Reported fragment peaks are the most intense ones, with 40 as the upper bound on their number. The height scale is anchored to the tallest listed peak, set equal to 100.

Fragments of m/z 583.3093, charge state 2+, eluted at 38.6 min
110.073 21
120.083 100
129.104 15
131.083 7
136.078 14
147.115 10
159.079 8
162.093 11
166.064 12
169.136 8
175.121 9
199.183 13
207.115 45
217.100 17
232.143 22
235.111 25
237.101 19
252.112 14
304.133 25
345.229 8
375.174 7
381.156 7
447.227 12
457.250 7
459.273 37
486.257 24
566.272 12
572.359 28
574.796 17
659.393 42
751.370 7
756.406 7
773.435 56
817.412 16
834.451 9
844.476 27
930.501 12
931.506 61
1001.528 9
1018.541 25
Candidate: FSSANSINIGR, 99%
Mods: none
Calculated monoisotopic mass: 1164.5887 Da
Mass error: +13.1 ppm
Matched intensity: 70%
Stretches of unproven order: none
Peaks accounted for: immonium F (120.083); y9 (931.506); y7 (773.435); a2 (207.115); y6 (659.393); y4 (459.273); y5 (572.359); y8 (844.476); b3-H2O (304.133); y10 (1018.541); b2 (235.111); y2 (232.143); b2-H2O (217.100); parent-NH3++ (574.796); y1 (175.121); internal SA (159.079); y3 (345.229); b4-H2O (375.174); y7-NH3 (756.406); internal SA-CO (131.083); y9-H2O++ (457.250)

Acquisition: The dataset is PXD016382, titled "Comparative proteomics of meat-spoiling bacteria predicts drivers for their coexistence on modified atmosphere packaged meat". Sample conditions: material: bacterial cells; medium: meat simulation medium; time: exponential growth phase. Digestion enzyme: trypsin. Instrument: Q Exactive HF-X; fragmentation: HCD.